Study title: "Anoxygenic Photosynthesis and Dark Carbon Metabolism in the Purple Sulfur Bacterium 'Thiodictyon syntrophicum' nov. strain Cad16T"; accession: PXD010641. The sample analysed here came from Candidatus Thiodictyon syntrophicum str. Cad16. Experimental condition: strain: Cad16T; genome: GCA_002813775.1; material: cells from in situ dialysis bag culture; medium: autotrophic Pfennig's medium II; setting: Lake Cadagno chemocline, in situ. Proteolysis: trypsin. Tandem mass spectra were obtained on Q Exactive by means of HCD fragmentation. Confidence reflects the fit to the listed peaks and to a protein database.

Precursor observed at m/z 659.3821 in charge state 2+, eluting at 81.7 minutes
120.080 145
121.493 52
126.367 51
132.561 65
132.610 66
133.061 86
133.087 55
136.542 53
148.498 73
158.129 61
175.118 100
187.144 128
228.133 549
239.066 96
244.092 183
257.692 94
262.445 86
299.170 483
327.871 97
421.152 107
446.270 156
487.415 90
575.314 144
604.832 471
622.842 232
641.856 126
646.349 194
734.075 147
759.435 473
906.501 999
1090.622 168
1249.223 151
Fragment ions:
mz,ion
175.118,y1
446.270,y4
575.314,y5
646.349,y6
759.435,y7
906.501,y8
1090.622,y10
228.133,b2
299.170,b3
120.080,F immonium
Peptide: INALFLAEVATR
Confidence in the match: 0.99
Formula: C60H100N16O17 | Error: +3.3 ppm | Bond coverage: 8 of 11 | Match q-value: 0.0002 | Source protein: Alpha-1,4 glucan phosphorylase (THSYN_07805, A0A2K8U5L3) | Protein positions: 408-419 | Taxon: Candidatus Thiodictyon | Neutral mass: 1316.750 Da | Order not fixed by the main ion series: I1-N2, V9-T11